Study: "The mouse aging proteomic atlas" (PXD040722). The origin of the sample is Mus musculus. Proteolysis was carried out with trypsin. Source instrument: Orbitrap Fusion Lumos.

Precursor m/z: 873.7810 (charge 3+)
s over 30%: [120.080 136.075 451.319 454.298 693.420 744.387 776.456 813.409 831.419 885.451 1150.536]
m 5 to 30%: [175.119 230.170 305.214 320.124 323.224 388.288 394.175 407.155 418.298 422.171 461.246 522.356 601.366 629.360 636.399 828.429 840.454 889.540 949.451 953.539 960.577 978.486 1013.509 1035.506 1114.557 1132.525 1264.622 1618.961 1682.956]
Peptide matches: none found
Neutral mass: 2618.321 Da